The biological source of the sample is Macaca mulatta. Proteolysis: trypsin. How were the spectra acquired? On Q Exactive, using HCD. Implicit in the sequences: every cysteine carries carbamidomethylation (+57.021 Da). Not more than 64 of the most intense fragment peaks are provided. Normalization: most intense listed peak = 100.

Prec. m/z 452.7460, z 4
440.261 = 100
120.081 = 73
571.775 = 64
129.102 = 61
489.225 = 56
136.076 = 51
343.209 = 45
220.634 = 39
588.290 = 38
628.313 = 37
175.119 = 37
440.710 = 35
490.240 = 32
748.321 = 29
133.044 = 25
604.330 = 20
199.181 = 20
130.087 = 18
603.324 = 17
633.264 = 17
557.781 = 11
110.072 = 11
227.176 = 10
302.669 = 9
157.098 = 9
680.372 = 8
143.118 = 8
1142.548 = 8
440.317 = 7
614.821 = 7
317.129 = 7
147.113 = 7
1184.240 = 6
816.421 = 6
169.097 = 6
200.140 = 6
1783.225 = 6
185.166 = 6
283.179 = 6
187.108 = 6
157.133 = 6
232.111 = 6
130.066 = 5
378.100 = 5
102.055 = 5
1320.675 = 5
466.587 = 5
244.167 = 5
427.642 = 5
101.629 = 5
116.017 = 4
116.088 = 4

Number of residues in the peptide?
A total of 16 residues.

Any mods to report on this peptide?
Yes, modified as follows: oxidation on M4.

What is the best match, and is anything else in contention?
GVAM(ox)HRPDVYLLPPAR, 99%

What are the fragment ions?
110.07: immonium H, 129.10: a2, 136.08: immonium Y, 157.10: b2, 169.10: int. PA, 175.12: y1, 199.18: int. LL-CO, 200.14: a3, 220.63: y4 2+, 227.18: int. LL, 343.21: y3, 440.26: y4, 440.71: b8 2+, 490.24: b9 2+, 571.78: b10 2+, 603.32: p 3+, 604.33: b6-CH4SO, 628.31: b11 2+, 1142.55: b10

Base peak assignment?
m/z 440.261 corresponds to y4, i.e. the last 4 residues (PPAR), charge 1+.

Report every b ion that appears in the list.
b2, b8, b9, b10 and b11.

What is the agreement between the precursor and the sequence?
Calculated m/z 452.7464 implies an error of -0.8 ppm.